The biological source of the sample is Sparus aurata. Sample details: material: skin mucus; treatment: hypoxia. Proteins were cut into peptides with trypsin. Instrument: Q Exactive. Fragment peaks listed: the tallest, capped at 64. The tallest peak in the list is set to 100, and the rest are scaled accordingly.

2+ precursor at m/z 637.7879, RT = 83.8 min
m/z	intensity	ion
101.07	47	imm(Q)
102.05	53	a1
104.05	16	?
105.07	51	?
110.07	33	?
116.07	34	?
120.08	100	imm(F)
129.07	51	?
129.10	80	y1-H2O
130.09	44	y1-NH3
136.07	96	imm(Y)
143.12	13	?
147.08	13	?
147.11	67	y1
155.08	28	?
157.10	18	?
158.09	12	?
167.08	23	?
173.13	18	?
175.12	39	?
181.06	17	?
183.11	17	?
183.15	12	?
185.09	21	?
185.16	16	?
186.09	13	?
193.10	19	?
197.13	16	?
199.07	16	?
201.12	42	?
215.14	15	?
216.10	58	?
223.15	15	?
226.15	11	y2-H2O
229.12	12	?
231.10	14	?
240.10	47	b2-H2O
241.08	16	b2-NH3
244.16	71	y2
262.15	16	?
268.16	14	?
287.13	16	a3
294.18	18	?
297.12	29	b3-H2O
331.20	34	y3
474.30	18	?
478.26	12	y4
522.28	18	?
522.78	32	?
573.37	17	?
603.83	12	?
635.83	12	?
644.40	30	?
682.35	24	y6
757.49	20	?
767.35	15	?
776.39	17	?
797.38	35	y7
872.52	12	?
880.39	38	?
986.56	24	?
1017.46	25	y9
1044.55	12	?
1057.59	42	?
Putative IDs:
- EQGYDGFFSPK, very strong, 99%
Modifications: none | Chemical formula: C59H79N13O19 | Monoisotopic mass: 1273.5615 Da | Precursor mass error: -0.2 ppm | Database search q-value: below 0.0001 | Order not shown by the fragments: E1-Q2, G3-Y4, G6-F7